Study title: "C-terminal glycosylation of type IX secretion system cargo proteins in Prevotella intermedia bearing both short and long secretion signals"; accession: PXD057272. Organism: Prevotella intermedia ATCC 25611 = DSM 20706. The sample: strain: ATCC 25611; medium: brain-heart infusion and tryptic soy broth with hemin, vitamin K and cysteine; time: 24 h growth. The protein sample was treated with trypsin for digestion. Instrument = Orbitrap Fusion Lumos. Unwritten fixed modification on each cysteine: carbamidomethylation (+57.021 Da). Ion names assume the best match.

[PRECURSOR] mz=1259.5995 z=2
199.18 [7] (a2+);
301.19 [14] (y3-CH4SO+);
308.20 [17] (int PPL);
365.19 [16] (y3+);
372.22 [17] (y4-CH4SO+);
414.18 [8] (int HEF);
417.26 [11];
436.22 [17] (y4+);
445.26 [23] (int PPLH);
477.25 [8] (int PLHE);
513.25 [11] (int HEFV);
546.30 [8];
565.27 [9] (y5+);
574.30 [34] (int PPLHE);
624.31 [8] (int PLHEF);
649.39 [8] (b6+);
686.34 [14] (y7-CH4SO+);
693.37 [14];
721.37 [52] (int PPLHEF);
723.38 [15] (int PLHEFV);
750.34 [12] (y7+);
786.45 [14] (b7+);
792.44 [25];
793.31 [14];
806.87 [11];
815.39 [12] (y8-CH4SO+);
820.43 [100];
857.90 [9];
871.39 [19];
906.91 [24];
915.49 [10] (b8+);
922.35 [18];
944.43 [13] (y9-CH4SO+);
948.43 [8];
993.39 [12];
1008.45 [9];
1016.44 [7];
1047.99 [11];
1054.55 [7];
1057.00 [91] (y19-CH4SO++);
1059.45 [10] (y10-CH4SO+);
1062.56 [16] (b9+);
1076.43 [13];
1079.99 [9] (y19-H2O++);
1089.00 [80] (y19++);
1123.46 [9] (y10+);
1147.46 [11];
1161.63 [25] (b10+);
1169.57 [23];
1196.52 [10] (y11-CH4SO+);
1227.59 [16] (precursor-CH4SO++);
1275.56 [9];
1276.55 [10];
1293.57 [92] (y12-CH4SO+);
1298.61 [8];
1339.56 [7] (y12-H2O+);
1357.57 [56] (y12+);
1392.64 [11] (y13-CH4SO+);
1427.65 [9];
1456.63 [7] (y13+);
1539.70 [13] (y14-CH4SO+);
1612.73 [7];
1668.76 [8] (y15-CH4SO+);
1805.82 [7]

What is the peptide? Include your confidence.
- LLDPPLHEFVPHDEEGQEAM(+15.99)AK - confident, 99%

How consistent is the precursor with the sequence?
Error -0.1 ppm vs. calculated m/z 1259.5996.

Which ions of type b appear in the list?
b6, b7, b8, b9 and b10.